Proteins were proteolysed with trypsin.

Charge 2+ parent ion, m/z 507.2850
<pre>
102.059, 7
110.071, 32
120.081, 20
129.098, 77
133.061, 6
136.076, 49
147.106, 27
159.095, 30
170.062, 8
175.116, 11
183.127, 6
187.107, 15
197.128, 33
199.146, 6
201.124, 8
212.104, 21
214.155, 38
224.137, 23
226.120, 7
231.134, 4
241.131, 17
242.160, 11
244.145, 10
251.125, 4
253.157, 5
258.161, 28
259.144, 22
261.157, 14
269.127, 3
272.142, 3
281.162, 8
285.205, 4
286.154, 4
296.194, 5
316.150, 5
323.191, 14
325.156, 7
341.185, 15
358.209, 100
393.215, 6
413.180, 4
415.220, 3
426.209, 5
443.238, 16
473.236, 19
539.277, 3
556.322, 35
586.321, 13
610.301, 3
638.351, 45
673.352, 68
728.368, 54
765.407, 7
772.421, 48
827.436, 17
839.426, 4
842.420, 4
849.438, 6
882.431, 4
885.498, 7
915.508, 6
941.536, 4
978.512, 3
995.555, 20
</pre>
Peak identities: y2 at 261.157; y3 at 358.209; y4 at 473.236; y5 at 586.321; y6 at 673.352; y7 at 772.421; y8 at 885.498; y3-NH3 at 341.185; b2-H2O at 224.137; b6-H2O at 638.351; a2 at 214.155; internal SLD at 316.150; internal VSLD at 415.220
Interpretation: QLVSLDPNK (confidence 99%)
PTMs: none | Precursor mass error: +0.1 ppm | Matched intensity: 36% | Bond coverage: 7 of 8 | Precursor neutral mass: 1012.555 Da | Order not fixed by the main ion series: N8-K9